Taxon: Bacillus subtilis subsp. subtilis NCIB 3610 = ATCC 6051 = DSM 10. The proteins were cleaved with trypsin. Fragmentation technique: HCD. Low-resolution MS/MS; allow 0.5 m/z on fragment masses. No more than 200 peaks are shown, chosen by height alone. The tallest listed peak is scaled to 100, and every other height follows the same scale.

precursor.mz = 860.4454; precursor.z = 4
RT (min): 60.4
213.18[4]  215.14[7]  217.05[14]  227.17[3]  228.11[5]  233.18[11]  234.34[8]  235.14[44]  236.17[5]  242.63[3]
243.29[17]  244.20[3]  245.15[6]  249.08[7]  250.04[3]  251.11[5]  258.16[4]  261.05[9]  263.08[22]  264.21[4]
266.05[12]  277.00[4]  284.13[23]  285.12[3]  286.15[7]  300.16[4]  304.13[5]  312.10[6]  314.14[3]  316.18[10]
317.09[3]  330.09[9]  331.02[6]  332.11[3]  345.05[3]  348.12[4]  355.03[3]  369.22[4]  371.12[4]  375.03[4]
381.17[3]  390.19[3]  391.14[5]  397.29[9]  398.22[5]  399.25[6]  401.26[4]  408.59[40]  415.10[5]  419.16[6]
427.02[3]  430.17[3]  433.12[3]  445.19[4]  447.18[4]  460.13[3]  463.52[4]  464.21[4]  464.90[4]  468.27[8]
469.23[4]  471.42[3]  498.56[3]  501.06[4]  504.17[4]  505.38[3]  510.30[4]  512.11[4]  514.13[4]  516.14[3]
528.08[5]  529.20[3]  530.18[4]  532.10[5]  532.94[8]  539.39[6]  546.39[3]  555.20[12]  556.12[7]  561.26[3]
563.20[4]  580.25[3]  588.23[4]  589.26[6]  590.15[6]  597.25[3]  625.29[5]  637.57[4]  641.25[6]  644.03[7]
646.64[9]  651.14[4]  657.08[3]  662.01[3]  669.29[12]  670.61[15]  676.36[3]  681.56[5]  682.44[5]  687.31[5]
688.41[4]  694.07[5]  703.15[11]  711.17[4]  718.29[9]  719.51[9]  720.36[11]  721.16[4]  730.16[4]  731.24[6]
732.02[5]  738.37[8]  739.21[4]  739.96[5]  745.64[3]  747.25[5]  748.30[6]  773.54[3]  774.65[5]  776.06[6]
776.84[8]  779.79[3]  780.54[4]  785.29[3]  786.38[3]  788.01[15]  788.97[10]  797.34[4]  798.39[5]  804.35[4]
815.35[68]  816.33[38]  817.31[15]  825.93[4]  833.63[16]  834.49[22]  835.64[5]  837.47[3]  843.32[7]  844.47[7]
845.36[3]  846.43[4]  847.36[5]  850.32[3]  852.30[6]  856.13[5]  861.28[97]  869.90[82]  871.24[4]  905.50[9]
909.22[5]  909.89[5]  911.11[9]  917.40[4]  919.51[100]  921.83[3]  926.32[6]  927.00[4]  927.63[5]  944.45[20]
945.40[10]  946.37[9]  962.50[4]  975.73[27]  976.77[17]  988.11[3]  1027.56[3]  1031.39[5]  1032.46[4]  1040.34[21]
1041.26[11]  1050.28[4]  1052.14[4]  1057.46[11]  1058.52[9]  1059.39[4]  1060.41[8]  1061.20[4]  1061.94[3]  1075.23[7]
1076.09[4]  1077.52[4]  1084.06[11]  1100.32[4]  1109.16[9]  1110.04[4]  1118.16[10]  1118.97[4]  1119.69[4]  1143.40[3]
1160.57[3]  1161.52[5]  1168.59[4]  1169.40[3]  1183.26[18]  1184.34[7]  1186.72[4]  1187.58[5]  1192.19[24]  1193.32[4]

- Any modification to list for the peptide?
  Modifications to report: none.

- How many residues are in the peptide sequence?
  Residues: 30.

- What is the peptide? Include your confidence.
  YVLNAEQIRHDVIDAVLESSELEPYSALHK (confident, 99%)

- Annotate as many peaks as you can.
  235.14: a2, 263.08: b2, 284.13: y2, 397.29: y3, 408.59: y7++, 468.27: y4, 555.20: y5, 561.26: b5, 718.29: y6, 720.36: b12++, 815.35: y7, 816.33: y7 isotope, 869.90: b15++, 944.45: y8, 945.40: y8 isotope, 975.73: b17++, 1040.34: b18++, 1057.46: y9, 1058.52: y9 isotope, 1084.06: b19++, 1118.16: b20-H2O++